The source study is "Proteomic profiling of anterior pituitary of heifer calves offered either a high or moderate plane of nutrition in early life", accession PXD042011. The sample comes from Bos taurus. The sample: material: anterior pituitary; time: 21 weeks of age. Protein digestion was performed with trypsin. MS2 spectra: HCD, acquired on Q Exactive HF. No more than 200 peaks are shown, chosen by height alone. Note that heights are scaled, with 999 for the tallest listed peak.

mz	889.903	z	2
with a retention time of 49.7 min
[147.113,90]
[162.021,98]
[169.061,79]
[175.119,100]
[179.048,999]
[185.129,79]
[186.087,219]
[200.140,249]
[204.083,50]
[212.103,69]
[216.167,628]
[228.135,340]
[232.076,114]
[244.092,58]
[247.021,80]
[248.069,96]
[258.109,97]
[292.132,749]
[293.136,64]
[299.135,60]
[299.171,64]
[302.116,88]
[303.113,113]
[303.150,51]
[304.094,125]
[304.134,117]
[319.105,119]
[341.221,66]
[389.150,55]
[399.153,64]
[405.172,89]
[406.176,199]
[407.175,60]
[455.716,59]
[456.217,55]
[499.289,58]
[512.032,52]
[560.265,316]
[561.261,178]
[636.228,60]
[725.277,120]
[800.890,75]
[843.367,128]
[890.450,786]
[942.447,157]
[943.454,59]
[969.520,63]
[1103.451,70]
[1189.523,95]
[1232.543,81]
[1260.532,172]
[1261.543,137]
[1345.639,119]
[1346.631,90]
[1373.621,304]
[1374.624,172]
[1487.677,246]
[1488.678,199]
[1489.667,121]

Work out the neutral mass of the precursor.
1777.791 Da, where the mass equals 2 times (m/z − 1.00728).

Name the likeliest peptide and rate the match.
GQMSRPGEVC(+57.02)SALNLC(+57.02) (0.99)

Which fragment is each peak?
mz,ion
179.048,y(1)
292.132,y(2)
228.135,internal LN
560.265,b(5)
1373.621,b(13)
200.140,internal LN-CO
1487.677,b(14)
186.087,b(2)
1488.678,b(14) isotope
406.176,y(3)
1374.624,b(13) isotope
1260.532,b(12)
942.447,b(9)
1261.543,b(12) isotope
843.367,b(8)
1345.639,a(13)
319.105,internal C(+57.02)SA
248.069,internal C(+57.02)S
1189.523,b(11)
1346.631,a(13) isotope
1232.543,a(12)
185.129,internal AL
169.061,b(2)-NH3
800.890,b(15) 2+
341.221,internal LNL
293.136,y(2) isotope
299.171,internal ALN
943.454,b(9) isotope
389.150,y(3)-NH3